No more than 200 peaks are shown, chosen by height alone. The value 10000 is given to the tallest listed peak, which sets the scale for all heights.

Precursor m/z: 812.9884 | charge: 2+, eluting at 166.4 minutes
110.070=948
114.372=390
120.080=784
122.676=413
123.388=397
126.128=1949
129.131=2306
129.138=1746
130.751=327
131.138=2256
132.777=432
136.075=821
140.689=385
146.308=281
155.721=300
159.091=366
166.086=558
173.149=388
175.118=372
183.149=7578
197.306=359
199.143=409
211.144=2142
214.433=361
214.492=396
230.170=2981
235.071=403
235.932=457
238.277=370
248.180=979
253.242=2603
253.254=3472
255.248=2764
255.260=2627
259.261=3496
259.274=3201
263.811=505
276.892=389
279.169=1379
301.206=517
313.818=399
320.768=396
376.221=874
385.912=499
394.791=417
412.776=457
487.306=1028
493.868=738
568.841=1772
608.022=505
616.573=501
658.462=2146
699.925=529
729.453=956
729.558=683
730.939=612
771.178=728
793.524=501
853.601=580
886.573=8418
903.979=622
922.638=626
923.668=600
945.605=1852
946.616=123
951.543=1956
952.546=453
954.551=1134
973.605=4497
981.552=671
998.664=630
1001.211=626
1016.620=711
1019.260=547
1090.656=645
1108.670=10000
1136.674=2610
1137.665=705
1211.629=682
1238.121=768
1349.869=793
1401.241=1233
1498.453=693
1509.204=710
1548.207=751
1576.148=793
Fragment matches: 120.08 imm. F; 126.13 tag reporter; 129.13 tag reporter; 129.14 tag reporter; 131.14 tag reporter; 136.08 imm. Y; 166.09 y1; 230.17 tag ion; 279.17 y2; 301.21 b1; 376.22 y3; 487.31 b5^2; 568.84 b6^2; 658.46 b2; 886.57 b4; 945.61 a5; 946.62 a5 iso1; 973.61 b5; 1108.67 a6; 1136.67 b6
Proposed sequence: [+229.1629]-AK[+229.1629]IDSYIPIF
Confidence: 0.99
Elemental formula: C73[13C]8H127N13[15N]2O19; Precursor mass error: -1.2 ppm; Share of listed intensity explained: 44%; Bonds covered: 8 of 9; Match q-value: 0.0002; Protein: V-type proton ATPase subunit (MGAL_10B042945, A0A8B6G7D2); Position in protein: 342-351; Neutral mass: 1623.962 Da; Order not fixed by the main ion series: I3-D4

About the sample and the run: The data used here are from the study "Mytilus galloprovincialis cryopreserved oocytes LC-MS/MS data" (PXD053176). Sample species: Mytilus galloprovincialis. Protein extraction, acetone precipitation, TCEP reduction, iodoacetamide alkylation, trypsin digestion, TMT10plex labelling, multiplexing and pre-fractionation into 8 fractions; LC-ESI-MS/MS on an LTQ Orbitrap Elite. The sample: material: oocytes; multiplexed conditions: seawater control, DMSO 1.5 M, ethylene glycol 1.5 M, each cryoprotectant with flash freezing or monitored slow freezing; fraction: 7. The peptides come from proteins digested with trypsin. The mass spectrometer was LTQ Orbitrap Elite.